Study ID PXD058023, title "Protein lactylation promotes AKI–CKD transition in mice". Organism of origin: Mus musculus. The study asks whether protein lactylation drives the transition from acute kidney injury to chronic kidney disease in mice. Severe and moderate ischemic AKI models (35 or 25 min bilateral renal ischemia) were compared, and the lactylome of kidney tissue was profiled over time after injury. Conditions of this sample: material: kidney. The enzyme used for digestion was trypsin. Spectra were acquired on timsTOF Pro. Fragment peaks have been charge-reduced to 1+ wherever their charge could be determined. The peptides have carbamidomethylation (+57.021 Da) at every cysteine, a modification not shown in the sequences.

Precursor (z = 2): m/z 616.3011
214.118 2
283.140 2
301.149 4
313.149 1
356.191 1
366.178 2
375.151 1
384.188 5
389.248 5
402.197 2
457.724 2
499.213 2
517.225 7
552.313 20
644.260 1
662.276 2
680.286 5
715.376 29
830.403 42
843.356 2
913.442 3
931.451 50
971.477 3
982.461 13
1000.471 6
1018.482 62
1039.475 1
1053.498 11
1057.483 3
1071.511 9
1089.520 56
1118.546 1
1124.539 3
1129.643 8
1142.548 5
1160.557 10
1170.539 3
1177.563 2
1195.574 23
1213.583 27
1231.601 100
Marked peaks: {"389.25": "y2 +K[hydroxyisobutyryl]R", "552.31": "y3 +Y", "715.38": "y4 +Y", "830.40": "y5 +D", "931.45": "y6 +T", "1018.48": "y7 +S", "1089.52": "y8 +A", "1160.56": "y9 +A", "214.12": "b3 +AAA", "301.15": "b4 +S", "402.20": "b5 +T", "517.23": "b6 +D", "680.29": "b7 +Y", "843.36": "b8 +Y", "1057.48": "b9 +K[hydroxyisobutyryl]", "913.44": "y6-H2O", "1000.47": "y7-H2O", "1071.51": "y8-H2O", "1142.55": "y9-H2O", "283.14": "b4-H2O", "384.19": "b5-H2O", "499.21": "b6-H2O", "662.28": "b7-H2O", "1039.48": "b9-H2O", "1231.60": "p", "375.15": "internal ASTD"}
Top candidate: AAASTDYYK[hydroxyisobutyryl]R, probability 90%
Chemical formula: C54H82N14O19 | Calculated monoisotopic mass: 1230.5881 Da | Backbone bonds with an ion: 9 of 9 | Taxon: Mus musculus | Observed mass: 1230.588 Da | Order not shown by the fragments: none